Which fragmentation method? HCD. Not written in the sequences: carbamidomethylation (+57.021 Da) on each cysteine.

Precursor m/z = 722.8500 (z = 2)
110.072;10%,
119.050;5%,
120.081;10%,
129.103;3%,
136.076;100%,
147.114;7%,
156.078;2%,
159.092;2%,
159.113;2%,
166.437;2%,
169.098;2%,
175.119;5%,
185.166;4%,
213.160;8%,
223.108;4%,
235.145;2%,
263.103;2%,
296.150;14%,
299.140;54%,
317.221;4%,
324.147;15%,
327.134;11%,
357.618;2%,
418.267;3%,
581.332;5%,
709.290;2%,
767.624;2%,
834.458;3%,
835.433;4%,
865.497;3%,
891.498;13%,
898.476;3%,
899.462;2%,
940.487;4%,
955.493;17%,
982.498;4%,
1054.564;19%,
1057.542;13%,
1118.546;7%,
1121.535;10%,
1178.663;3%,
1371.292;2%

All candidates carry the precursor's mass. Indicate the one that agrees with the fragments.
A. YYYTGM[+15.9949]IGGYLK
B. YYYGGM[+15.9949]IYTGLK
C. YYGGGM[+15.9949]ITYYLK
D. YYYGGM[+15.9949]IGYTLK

Result: B, YYYGGM[+15.9949]IYTGLK. b and y ions matched to peaks: 4 for A, 8 for B, 3 for C and 6 for D.

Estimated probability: 99%
Peak assignments: 147.114 -> y1; 317.221 -> y3; 418.267 -> y4; 581.332 -> y5; 898.476 -> y8; 955.493 -> y9; 1118.546 -> y10; 327.134 -> b2; 129.103 -> y1-H2O; 891.498 -> y9-CH4SO; 1054.564 -> y10-CH4SO; 299.140 -> a2; 136.076 -> immonium Y